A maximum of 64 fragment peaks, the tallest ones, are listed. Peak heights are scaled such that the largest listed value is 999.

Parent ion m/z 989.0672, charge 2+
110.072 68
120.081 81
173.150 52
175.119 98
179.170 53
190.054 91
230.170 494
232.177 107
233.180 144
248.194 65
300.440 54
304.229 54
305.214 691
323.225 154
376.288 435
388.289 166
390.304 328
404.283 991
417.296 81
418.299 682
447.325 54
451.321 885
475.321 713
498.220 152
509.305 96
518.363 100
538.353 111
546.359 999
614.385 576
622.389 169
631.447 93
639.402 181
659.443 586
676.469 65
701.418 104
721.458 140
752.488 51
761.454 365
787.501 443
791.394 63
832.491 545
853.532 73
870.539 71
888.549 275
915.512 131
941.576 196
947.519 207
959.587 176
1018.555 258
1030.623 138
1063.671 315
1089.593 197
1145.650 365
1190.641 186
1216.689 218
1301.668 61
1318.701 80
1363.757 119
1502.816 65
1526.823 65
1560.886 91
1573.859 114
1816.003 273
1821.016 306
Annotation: 120.08 -> immonium F | 305.21 -> cleaved tag | 376.29 -> a1 | 404.28 -> b1 | 447.33 -> a2 | 451.32 -> y1 | 475.32 -> b2 | 518.36 -> a3 | 546.36 -> b3 | 614.39 -> y2 | 631.45 -> a4 | 659.44 -> b4 | 761.45 -> y3 | 787.50 -> b5 | 832.49 -> y4 | 870.54 -> b6-18 | 888.55 -> b6 | 941.58 -> b7-18 | 947.52 -> y5 | 959.59 -> b7 | 1018.56 -> y6 | 1030.62 -> b8 | 1089.59 -> y7 | 1145.65 -> b9 | 1190.64 -> y8 | 1216.69 -> b10 | 1301.67 -> y9-17 | 1318.70 -> y9 | 1363.76 -> b11 | 1502.82 -> y11 | 1526.82 -> b12 | 1573.86 -> y12
Top hit: [TMTpro]-VAALQTAADAFYK[TMTpro] - confident, 99%
PTMs: a TMTpro tag on the N-terminus and a TMTpro tag on K13
Elemental formula: C79[13C]14H147N17[15N]4O25
Theoretical neutral mass: 1976.1228 Da
Matched intensity: 67%
Backbone bonds with an ion: 12 of 12
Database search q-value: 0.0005
Neutral mass: 1976.120 Da
Order not shown by the fragments: none

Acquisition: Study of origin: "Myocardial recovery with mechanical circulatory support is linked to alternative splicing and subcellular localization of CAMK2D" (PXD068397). Sample organism: Homo sapiens. Digestion enzyme: trypsin. Spectra were acquired on Q Exactive HF-X. Peaks come from MaxQuant's processed lists, in which most multiply charged fragments are given as 1+.